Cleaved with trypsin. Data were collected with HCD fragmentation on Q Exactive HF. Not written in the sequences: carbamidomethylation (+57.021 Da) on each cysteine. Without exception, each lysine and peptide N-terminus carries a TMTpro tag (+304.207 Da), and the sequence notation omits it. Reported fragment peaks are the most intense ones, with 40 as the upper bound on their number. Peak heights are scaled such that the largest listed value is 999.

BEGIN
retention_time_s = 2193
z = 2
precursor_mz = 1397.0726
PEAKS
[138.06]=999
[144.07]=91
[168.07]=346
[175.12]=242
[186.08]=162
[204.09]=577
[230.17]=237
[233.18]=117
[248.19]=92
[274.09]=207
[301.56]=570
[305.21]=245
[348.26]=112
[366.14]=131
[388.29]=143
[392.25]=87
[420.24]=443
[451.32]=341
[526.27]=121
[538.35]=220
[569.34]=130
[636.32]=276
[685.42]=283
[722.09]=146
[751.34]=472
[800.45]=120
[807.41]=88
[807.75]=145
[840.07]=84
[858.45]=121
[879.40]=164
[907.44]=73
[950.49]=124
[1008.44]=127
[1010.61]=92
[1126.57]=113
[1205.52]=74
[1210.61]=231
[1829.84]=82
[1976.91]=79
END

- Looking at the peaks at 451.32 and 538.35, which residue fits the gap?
  The two peaks differ by 87.03; this matches serine (S), residue mass 87.03.

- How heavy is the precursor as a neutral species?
  2792.131 Da, the result of (m/z minus 1.00728) times 2.

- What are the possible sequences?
  * DTDDQES[+79.9663]QHES[+79.9663]EQDFSK [high]

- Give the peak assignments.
  b4 (751.34); b1 (420.24); y1 (451.32); y3 (685.42); b3 (636.32); tag ion (305.21); y2 (538.35); b5 (879.40); b6 (1008.44); y4 (800.45); y7-H3PO4 (1126.57); a1 (392.25); b8-H3PO4 (1205.52)

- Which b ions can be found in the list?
  b1, b3, b4, b5 and b6.

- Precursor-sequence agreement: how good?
  The error is -1.5 ppm, given a calculated m/z of 1397.0747.

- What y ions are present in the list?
  y1, y2, y3 and y4.